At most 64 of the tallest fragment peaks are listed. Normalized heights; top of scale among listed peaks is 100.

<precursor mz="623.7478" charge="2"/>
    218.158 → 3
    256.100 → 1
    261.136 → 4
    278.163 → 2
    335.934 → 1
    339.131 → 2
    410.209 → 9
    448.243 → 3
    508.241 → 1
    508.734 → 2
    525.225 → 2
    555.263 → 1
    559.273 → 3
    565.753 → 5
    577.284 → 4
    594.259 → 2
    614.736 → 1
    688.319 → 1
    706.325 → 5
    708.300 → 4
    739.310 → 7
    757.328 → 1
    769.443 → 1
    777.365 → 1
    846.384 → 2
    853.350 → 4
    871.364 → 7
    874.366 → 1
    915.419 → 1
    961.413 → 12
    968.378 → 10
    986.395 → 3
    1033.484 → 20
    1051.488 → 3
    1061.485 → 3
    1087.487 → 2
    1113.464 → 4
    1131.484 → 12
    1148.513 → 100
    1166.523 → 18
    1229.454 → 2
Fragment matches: {"y3": 410.21, "y8": 1131.48, "b4": 555.26, "y5-H3PO4": 594.26, "y6-H3PO4": 708.30, "y7-H3PO4": 871.36, "y8-H3PO4": 1033.48, "y8-H2O": 1113.46, "b6-H3PO4": 739.31, "b7-H3PO4": 853.35, "b8-H3PO4": 968.38, "precursor-H2O^2": 614.74}
Candidate sequences:
  DR(+6)YNS(ph)DNDR(+6) (confidence 99%)
Mods: a heavy SILAC label on R2, phosphorylation on S5 and a heavy SILAC label on R9
Chemical formula: C32[13C]12H68N17O23P
Calculated monoisotopic mass: 1245.4814 Da
Precursor error: -0.3 ppm
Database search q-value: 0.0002
Protein: RNA-binding protein 15 (RBM15, Q96T37)
Location: 682-690
Species: Homo sapiens
Precursor neutral mass: 1245.481 Da
Stretches of unproven order: R2-N4, S5-D6, N7-R9

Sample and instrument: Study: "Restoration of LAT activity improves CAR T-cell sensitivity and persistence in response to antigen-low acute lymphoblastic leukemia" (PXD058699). Species: Homo sapiens. Proteins were subjected to digestion with trypsin. The spectra were recorded on Q Exactive HF-X. The software merged each recognised isotope cluster into one peak at charge 1.